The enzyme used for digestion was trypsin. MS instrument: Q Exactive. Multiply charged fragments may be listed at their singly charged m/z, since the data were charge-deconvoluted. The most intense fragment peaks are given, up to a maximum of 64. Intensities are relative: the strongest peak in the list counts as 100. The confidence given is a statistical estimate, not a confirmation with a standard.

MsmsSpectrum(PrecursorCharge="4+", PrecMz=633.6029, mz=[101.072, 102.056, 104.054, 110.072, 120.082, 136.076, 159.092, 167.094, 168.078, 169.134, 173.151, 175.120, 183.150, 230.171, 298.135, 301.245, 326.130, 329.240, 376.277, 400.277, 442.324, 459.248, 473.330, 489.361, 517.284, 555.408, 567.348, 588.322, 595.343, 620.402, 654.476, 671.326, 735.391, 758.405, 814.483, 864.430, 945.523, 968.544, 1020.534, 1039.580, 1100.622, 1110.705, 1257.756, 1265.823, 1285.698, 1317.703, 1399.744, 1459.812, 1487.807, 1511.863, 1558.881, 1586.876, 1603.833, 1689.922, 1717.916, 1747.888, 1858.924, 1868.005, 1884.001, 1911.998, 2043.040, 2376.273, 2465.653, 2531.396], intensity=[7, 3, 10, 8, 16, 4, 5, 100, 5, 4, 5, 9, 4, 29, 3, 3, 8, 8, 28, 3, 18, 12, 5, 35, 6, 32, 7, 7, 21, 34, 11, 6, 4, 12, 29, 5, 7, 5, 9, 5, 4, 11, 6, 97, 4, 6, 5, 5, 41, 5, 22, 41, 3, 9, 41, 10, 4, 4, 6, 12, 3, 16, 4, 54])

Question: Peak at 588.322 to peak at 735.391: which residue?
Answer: With a residue mass of 147.068, phenylalanine (F) matches the gap of 147.069.

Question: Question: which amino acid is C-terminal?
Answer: K, lysine.

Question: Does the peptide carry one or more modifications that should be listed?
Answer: Yes. Modification list: a TMT 6/10/11-plex tag on the N-terminus, carbamidomethylation on H15 and a TMT 6/10/11-plex tag on K18.

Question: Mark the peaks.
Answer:
m/z 102.056: immonium E
m/z 104.054: immonium M
m/z 110.072: immonium H
m/z 120.082: immonium F
m/z 230.171: intact tag
m/z 376.277: y1
m/z 489.361: y2
m/z 517.284: b3
m/z 567.348: int. PVTLGV
m/z 588.322: b4
m/z 620.402: y3
m/z 735.391: b5
m/z 814.483: y4
m/z 864.430: b6
m/z 945.523: y5
m/z 1020.534: b7
m/z 1317.703: b10
m/z 1459.812: a12
m/z 1487.807: b12
m/z 1511.863: y11
m/z 1558.881: a13
m/z 1586.876: b13
m/z 1689.922: a14
m/z 1717.916: b14
m/z 1884.001: a15
m/z 1911.998: b15
m/z 2043.040: b16
m/z 2531.396: precursor

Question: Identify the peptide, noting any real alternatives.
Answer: {"(tmt)-TGEAFERPVTLGVMH(cam)MLK(tmt)": "strong"}

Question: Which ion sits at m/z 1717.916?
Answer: m/z 1717.916 corresponds to b14, i.e. the first 14 residues (TGEAFERPVTLGVM), charge 1+.

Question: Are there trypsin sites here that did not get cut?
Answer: No.

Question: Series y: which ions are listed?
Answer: y1, y2, y3, y4, y5 and y11.